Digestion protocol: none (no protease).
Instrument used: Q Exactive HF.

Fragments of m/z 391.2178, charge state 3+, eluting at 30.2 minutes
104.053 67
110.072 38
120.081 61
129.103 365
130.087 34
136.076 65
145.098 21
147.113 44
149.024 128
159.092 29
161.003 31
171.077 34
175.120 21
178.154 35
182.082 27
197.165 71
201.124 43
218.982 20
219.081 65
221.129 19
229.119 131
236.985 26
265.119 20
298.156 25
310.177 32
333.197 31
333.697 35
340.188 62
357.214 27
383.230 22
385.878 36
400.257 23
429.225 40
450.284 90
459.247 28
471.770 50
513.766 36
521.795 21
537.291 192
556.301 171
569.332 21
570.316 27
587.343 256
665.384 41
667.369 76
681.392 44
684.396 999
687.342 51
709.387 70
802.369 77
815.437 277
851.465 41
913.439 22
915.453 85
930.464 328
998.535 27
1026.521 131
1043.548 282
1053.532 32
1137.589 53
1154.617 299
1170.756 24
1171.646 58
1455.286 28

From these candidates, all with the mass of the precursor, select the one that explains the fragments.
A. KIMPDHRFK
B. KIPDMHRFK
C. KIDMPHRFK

C

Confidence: 0.99
Matched peaks:
* 147.11 = y1
* 450.28 = y3
* 587.34 = y4
* 684.40 = y5
* 815.44 = y6
* 930.46 = y7
* 1043.55 = y8
* 357.21 = b3
* 129.10 = y1-H2O
* 130.09 = y1-NH3
* 569.33 = y4-H2O
* 570.32 = y4-NH3
* 667.37 = y5-NH3
* 913.44 = y7-NH3
* 1026.52 = y8-NH3
* 513.77 = y8-NH3(2+)
* 340.19 = b3-NH3
* 1171.65 = p
* 201.12 = internal-ID-CO
* 229.12 = internal-ID
* 104.05 = Imm-M
* 110.07 = Imm-H
* 120.08 = Imm-F